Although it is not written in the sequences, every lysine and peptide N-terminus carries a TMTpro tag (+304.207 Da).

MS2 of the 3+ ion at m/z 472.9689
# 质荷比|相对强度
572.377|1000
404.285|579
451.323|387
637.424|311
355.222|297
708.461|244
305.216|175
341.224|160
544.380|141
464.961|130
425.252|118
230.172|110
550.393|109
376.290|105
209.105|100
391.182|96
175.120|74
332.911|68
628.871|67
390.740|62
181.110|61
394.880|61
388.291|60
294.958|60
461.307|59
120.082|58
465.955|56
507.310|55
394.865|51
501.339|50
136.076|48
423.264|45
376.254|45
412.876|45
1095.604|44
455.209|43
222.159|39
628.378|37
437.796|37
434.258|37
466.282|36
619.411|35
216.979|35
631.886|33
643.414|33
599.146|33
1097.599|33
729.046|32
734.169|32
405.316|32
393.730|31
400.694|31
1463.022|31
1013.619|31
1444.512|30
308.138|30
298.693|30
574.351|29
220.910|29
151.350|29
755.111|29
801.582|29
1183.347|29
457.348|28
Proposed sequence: VPAHASVK 0.99
Modifications: only the fixed ones
Molecular formula: C52[13C]14H111N13[15N]4O16
Calculated mass: 1415.8746 Da
Precursor error: +7.3 ppm
Intensity explained: 65%
Backbone bonds with an ion: 7 of 7
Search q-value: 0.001
Organism: Mus musculus
Assigned peaks: 181.110 = int AH-CO; 209.105 = int AH; 305.216 = tag ion; 355.222 = b4^2+; 376.290 = a1; 390.740 = b5^2+; 404.285 = b1; 423.264 = y5^2+; 425.252 = b6-H2O^2+; 434.258 = b6^2+; 451.323 = y1; 501.339 = b2; 507.310 = y7^2+; 544.380 = a3; 550.393 = y2; 572.377 = b3; 619.411 = y3-H2O; 637.424 = y3; 708.461 = y4; 1013.619 = y7

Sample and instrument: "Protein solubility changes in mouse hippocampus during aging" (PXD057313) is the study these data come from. Sample from Mus musculus. Conditions of this sample: run type: fraction series; material: hippocampus; fraction: 6. Proteins were cut into peptides with trypsin. The peptide ions were fragmented by HCD; the mass spectrometer was Orbitrap Exploris 480.